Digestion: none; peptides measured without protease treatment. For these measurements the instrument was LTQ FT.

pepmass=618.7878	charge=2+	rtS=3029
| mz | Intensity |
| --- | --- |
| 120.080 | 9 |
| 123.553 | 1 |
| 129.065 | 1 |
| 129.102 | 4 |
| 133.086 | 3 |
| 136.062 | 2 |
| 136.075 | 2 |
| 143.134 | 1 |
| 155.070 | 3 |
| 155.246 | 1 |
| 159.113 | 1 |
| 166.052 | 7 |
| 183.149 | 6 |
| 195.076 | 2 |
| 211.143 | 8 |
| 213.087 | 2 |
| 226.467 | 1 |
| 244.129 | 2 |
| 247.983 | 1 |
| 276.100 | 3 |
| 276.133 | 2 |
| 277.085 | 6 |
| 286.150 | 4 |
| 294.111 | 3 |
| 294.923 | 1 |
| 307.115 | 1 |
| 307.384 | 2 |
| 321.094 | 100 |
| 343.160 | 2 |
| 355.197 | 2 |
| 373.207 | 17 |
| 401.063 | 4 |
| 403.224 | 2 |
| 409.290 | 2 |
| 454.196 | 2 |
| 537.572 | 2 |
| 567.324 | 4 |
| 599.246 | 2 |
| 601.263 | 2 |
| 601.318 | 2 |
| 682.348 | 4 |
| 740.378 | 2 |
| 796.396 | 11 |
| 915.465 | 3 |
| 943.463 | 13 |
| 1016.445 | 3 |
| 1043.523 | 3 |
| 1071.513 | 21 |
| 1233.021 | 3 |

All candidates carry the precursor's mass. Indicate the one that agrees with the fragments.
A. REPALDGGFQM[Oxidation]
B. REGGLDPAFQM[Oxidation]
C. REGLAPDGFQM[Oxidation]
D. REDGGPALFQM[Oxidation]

Candidate A: REPALDGGFQM[Oxidation]. Matching the b and y ions to the spectrum gives 8 for A, 6 for B, 6 for C and 6 for D.

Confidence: high
Identified fragments:
* 120.080 = immonium F
* 166.052 = y1+
* 276.100 = y2-H2O+
* 277.085 = y2-NH3+
* 286.150 = b2+
* 294.111 = y2+
* 343.160 = internal LDGG
* 567.324 = b5+
* 682.348 = b6+
* 796.396 = b8+
* 915.465 = a9+
* 943.463 = b9+
* 1043.523 = a10+
* 1071.513 = b10+